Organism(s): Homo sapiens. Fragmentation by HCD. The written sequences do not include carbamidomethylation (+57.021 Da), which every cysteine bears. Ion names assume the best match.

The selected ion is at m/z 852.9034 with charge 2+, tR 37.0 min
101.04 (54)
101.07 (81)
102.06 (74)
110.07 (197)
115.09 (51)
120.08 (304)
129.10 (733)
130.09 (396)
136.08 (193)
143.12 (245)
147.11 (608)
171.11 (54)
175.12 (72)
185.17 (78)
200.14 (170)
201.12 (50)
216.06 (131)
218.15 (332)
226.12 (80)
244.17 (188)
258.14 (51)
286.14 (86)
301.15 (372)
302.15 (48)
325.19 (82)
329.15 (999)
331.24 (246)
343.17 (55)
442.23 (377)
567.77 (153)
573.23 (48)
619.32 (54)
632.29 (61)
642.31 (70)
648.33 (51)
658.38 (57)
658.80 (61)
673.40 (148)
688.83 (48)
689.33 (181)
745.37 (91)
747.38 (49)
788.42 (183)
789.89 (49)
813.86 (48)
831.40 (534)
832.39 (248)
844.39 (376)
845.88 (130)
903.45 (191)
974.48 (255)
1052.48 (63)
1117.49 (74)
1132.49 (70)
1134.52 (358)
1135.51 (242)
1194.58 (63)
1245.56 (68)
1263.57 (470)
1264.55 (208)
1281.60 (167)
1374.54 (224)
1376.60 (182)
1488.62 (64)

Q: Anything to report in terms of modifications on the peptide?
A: Yes. Reportable: carbamylation on the N-terminus.

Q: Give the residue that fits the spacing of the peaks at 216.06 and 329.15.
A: Gap 113.09: leucine or isoleucine (L/I), residue mass 113.08.

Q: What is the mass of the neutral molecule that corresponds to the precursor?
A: The m/z less the proton mass (1.00728), all multiplied by 2, is 1703.792 Da.

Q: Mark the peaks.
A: [(147.11, "y1 +K"), (218.15, "y2 +A"), (331.24, "y3 +L"), (673.40, "y6 +RAD"), (788.42, "y7 +D"), (903.45, "y8 +D"), (1134.52, "y10 +CA"), (567.77, "y10++"), (1263.57, "y11 +E"), (632.29, "y11++"), (688.83, "y12++ +L"), (745.37, "y13++ +L"), (101.04, "b1 +[Carbamyl]-G"), (216.06, "b2 +D"), (329.15, "b3 +L"), (442.23, "b4 +L"), (129.10, "y1-H2O"), (130.09, "y1-NH3"), (200.14, "y2-H2O"), (201.12, "y2-NH3"), (1117.49, "y10-NH3"), (1245.56, "y11-H2O"), (301.15, "a3"), (844.39, "parent-NH3++"), (343.17, "internal DRA"), (102.06, "Imm-E")]

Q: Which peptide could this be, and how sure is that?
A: [Carbamyl]-GDLLECADDRADLAK
Confidence: 99%
Other candidates: none close

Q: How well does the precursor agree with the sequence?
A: Calc. m/z 852.8965, error +8.1 ppm.

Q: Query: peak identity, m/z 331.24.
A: The signal at m/z 331.24 corresponds to y3, namely the last 3 residues (LAK), charge 1+.

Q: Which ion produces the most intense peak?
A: At m/z 329.15: b3, corresponding to the first 3 residues (GDL), charge 1+.

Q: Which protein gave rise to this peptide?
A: Albumin (ALB, P02768), residues 272 to 286.